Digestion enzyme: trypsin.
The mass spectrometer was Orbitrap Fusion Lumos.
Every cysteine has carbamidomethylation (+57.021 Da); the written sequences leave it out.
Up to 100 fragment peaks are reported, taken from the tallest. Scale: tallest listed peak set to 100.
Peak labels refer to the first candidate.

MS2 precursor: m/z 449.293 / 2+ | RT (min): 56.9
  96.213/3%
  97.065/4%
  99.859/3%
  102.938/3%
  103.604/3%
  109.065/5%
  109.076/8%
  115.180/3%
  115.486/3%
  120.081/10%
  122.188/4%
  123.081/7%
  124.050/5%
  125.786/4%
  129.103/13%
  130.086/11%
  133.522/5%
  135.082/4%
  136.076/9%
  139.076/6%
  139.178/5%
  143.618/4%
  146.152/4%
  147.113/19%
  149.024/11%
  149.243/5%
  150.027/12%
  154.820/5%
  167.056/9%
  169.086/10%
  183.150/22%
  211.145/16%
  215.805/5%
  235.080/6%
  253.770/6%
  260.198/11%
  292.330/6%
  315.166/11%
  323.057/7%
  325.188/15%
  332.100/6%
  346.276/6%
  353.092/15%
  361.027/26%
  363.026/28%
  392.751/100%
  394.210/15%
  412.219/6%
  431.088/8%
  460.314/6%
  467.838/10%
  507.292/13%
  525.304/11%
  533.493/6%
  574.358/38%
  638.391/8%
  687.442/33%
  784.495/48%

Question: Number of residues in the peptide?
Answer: It has 8 residues.

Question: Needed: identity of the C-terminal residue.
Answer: Lysine, written K.

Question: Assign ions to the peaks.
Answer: 147.113 [y1 +K]; 260.198 [y2 +L]; 460.314 [y4 +SI]; 574.358 [y5 +N]; 687.442 [y6 +L]; 784.495 [y7 +P]; 392.751 [y7^2+]; 211.145 [b2 +IP]; 525.304 [b5 +LNS]; 638.391 [b6 +I]; 129.103 [y1-H2O]; 130.086 [y1-NH3]; 507.292 [b5-H2O]; 183.150 [a2]; 315.166 [internal LNS]; 325.188 [internal PLN]; 412.219 [internal PLNS]

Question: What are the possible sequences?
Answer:
#1 IPLNSILK, probability 99%

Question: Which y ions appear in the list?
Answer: y1, y2, y4, y5, y6 and y7.

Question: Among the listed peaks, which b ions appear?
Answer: b2, b5 and b6.

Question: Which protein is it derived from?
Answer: Uncharacterized protein (PBANKA_1314200, A0A509AS36), residues 918 to 925.

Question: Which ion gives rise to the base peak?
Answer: The peak at m/z 392.751 is y7^2+: the last 7 residues (PLNSILK), charge 2+.